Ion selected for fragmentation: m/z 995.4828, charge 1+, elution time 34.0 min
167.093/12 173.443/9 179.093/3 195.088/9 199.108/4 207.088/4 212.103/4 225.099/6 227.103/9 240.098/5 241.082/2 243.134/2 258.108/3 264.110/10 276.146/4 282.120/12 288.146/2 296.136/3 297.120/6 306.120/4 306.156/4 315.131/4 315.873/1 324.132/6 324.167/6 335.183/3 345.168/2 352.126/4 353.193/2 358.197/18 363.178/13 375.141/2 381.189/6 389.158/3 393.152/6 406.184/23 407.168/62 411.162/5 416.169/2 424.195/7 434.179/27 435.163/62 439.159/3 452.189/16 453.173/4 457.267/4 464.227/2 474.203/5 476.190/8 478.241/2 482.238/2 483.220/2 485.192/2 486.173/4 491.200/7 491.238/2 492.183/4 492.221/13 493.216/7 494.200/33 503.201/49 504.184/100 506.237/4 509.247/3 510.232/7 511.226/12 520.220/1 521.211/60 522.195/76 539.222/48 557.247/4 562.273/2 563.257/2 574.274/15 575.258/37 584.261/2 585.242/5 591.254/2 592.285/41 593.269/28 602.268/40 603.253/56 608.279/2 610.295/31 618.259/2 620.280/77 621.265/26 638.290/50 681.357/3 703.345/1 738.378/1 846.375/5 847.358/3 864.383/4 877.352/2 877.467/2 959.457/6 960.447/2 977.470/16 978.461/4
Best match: QEGHSVPEI (almost certain)
Modified residues: none; Precursor mass error: +3.6 ppm; Matched intensity: 46%; Backbone bonds with an ion: 6 of 8; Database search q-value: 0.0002; Protein's organism: Homo sapiens; Order not shown by the fragments: Q1-E2, P7-E8
Ions assigned: y(2)-H2O = 243.134; b(2) = 258.108; int. GHS-H2O = 264.110; int. GHS = 282.120; int. EGH-H2O = 306.120; int. HSV-H2O = 306.156; b(3) = 315.131; int. EGH = 324.132; int. HSV = 324.167; y(3) = 358.197; int. GHSV = 381.189; int. EGHS = 411.162; a(4) = 424.195; b(4)-H2O = 434.179; b(4)-NH3 = 435.163; b(4) = 452.189; y(4) = 457.267; a(5) = 511.226; b(5)-H2O = 521.211; b(5)-NH3 = 522.195; b(5) = 539.222; a(6) = 610.295; b(6)-H2O = 620.280; b(6)-NH3 = 621.265; b(6) = 638.290; y(6) = 681.357; y(7) = 738.378; b(8)-H2O = 846.375; b(8)-NH3 = 847.358; b(8) = 864.383; precursor-H2O = 977.470; precursor-NH3 = 978.461

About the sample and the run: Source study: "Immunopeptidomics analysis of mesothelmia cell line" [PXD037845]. The sample analysed here came from Homo sapiens. Enzyme field: none; sample not digested. Run on Orbitrap Fusion.